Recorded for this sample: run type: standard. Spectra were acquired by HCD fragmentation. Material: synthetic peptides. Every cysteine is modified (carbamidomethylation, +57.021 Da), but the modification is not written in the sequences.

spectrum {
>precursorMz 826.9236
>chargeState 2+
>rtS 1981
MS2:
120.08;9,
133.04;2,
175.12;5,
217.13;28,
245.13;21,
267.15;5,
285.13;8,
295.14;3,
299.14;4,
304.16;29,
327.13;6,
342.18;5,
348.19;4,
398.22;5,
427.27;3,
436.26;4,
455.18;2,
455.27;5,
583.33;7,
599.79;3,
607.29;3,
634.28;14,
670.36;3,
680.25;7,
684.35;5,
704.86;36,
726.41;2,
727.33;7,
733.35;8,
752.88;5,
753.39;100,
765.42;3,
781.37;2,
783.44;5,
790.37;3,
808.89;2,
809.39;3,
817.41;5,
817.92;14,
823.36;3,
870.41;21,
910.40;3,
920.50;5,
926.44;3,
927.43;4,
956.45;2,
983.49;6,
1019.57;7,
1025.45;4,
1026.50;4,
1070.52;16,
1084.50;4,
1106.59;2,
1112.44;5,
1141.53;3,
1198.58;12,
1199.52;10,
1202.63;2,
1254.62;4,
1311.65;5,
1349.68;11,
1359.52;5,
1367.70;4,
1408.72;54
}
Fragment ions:
175.12 → y1
304.16 → y2
634.28 → y5
733.35 → y6
870.41 → y7
983.49 → y8
1070.52 → y9
1198.58 → y10
599.79 → y10^2+
1311.65 → y11
1408.72 → y12
704.86 → y12^2+
753.39 → y13^2+
245.13 → b2
342.18 → b3
455.27 → b4
583.33 → b5
670.36 → b6
783.44 → b7
920.50 → b8
1019.57 → b9
1106.59 → b10
1349.68 → b12
217.13 → a2
427.27 → a4
817.92 → precursor-H2O^2+
436.26 → int PPIQ
120.08 → imm. F
Candidate sequences:
  FPPIQSIHVSQDER: 0.99
Elemental formula: C73H113N21O23 | Calculated mass: 1651.8318 Da | Precursor error: +0.5 ppm | Matched intensity: 75% | Observed mass: 1651.833 Da | Stretches of unproven order: Q11-D12